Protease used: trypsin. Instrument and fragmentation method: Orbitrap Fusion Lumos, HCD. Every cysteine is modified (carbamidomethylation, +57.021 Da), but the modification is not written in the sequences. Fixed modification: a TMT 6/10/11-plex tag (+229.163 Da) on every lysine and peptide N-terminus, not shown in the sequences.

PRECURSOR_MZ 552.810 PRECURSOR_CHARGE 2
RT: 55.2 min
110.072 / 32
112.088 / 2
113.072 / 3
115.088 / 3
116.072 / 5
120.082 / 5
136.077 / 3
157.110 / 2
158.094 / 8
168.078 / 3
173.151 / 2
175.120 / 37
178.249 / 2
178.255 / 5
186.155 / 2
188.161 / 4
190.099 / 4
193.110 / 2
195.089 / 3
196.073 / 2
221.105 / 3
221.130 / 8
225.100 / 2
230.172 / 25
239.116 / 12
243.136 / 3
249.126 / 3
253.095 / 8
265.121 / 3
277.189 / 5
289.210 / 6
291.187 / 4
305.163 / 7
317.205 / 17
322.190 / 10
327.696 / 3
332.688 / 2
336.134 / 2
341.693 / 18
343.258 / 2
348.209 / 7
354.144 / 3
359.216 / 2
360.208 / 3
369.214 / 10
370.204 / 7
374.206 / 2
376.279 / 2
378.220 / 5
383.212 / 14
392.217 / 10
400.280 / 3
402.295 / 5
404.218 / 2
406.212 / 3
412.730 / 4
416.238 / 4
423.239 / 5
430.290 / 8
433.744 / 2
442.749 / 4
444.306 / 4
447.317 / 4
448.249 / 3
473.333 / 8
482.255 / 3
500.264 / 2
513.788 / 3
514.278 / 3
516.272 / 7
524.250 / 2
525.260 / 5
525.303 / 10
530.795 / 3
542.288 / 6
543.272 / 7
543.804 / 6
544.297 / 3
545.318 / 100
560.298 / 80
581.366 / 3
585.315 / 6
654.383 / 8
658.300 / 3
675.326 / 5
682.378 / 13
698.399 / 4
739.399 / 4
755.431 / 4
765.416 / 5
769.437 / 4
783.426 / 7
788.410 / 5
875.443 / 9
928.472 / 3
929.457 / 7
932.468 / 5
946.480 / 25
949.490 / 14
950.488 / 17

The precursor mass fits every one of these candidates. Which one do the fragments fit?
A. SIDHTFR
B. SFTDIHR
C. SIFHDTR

Option: A; peptide: SIDHTFR. b and y ions matched in the spectrum: 13 for A, 3 for B and 5 for C.

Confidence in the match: 0.99
Matched peaks: 175.120 [y1 +R], 322.190 [y2 +F], 423.239 [y3 +T], 560.298 [y4 +H], 675.326 [y5 +D], 788.410 [y6 +I], 317.205 [b1 +S], 430.290 [b2 +I], 545.318 [b3 +D], 682.378 [b4 +H], 341.693 [b4^2+], 783.426 [b5 +T], 392.217 [b5^2+], 157.110 [y1-H2O], 158.094 [y1-NH3], 305.163 [y2-NH3], 406.212 [y3-NH3], 542.288 [y4-H2O], 543.272 [y4-NH3], 658.300 [y5-NH3], 332.688 [b4-H2O^2+], 765.416 [b5-H2O], 383.212 [b5-H2O^2+], 289.210 [a1], 402.295 [a2], 654.383 [a4], 755.431 [a5], 543.804 [parent-H2O^2+], 544.297 [parent-NH3^2+], 221.105 [int. HT-H2O], 221.130 [int. TF-CO], 225.100 [int. DH-CO], 239.116 [int. HT], 249.126 [int. TF], 253.095 [int. DH], 336.134 [int. DHT-H2O], 354.144 [int. DHT], 110.072 [imm H], 112.088 [imm R-NH3], 120.082 [imm F], 230.172 [intact tag]